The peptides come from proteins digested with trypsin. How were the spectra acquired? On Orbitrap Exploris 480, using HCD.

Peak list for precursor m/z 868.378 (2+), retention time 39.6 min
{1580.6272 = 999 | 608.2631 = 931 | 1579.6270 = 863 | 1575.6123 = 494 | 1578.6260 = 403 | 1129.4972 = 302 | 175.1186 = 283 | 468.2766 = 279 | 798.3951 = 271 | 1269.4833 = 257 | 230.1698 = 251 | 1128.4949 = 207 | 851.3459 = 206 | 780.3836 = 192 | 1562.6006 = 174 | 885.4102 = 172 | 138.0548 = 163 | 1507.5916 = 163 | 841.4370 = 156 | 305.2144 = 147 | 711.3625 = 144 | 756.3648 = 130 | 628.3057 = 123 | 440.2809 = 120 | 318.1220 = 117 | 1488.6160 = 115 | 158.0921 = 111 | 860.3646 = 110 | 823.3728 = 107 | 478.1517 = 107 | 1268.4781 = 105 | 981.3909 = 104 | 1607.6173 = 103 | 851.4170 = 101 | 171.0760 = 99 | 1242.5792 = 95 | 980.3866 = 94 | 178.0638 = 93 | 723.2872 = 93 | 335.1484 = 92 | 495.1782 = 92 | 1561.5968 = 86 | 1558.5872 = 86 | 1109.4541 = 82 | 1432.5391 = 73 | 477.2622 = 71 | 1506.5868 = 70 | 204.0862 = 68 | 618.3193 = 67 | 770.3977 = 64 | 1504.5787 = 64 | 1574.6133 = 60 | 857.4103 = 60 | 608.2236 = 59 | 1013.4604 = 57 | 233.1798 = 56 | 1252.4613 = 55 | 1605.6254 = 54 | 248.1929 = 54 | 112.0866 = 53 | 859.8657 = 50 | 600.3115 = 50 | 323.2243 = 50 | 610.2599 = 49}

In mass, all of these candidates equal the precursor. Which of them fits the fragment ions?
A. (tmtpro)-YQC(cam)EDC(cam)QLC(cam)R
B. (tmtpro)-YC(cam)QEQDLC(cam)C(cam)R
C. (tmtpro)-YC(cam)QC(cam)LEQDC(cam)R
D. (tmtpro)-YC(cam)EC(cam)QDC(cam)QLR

B - (tmtpro)-YC(cam)QEQDLC(cam)C(cam)R. Matching b and y ions: 8 for A, 14 for B, 7 for C and 4 for D.

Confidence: secure, 99%
Fragment ions: 608.2631 y_4+, 175.1186 y_1+, 468.2766 b_1+, 1128.4949 b_6+, 851.3459 y_6+, 885.4102 b_4+, 305.2144 tag ion, 756.3648 b_3+, 628.3057 b_2+, 440.2809 a_1+, 318.1220 y_2-NH3+, 158.0921 y_1-NH3+, 478.1517 y_3-NH3+, 1268.4781 y_9+, 981.3909 y_7+ isotope, 980.3866 y_7+, 723.2872 y_5+, 335.1484 y_2+, 495.1782 y_3+, 857.4103 a_4+, 1013.4604 b_5+, 112.0866 imm R-NH3, 859.8657 precursor-NH3++, 600.3115 a_2+